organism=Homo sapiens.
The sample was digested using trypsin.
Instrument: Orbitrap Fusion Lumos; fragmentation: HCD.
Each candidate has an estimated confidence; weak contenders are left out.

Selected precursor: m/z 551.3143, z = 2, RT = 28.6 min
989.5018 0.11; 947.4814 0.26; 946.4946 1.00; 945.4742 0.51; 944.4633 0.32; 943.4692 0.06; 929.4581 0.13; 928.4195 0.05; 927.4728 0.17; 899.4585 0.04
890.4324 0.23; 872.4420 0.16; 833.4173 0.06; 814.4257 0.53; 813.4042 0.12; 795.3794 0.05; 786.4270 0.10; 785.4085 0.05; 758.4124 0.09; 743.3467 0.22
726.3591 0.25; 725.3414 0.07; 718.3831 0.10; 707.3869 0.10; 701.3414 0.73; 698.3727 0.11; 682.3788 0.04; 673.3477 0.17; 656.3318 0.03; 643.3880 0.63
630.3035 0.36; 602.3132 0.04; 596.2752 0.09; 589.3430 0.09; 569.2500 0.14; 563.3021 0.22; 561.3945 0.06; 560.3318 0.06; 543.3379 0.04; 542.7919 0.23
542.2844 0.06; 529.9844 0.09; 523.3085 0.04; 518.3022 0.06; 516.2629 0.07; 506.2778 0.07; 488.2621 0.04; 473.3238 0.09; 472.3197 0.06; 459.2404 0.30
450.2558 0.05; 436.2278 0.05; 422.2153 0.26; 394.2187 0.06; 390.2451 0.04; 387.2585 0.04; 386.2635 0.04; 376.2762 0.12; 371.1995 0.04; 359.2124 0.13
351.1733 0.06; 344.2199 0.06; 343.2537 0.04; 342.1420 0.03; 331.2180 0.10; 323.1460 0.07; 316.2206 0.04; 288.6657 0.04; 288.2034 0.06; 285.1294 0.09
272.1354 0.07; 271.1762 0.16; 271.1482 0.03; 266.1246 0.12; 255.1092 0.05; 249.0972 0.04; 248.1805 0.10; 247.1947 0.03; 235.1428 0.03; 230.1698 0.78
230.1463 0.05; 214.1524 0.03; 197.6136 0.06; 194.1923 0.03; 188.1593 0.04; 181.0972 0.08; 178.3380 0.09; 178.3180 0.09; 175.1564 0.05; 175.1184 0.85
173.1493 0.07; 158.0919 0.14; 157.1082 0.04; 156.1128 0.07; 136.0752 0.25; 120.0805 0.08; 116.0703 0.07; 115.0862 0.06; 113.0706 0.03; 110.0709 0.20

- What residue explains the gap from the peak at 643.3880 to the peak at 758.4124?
  The difference is 115.0244, which corresponds to aspartate (D), residue mass 115.0269.

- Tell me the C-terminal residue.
  Arginine, R.

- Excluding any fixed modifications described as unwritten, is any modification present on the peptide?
  Yes. Present: a TMT 6/10/11-plex tag on the N-terminus.

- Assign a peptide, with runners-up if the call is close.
  [TMT6plex]-NDGNAILR (0.99)

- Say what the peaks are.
  157.1082 y1-H2O, 158.0919 y1-NH3, 175.1184 y1, 230.1698 tag ion, 271.1762 y2-NH3, 288.2034 y2, 316.2206 a1, 371.1995 y7-NH3^2, 459.2404 b2, 472.3197 y4, 488.2621 a3, 516.2629 b3, 602.3132 a4, 630.3035 b4, 643.3880 y6, 673.3477 a5, 701.3414 b5, 758.4124 y7, 786.4270 a6, 814.4257 b6

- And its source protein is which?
  T-complex protein 1 subunit gamma (CCT3, P49368), residues 61 to 68.

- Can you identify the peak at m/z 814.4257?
  mz=814.4257; ion=b6; description=the first 6 residues (NDGNAI), charge 1+

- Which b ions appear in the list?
  b2, b3, b4, b5 and b6.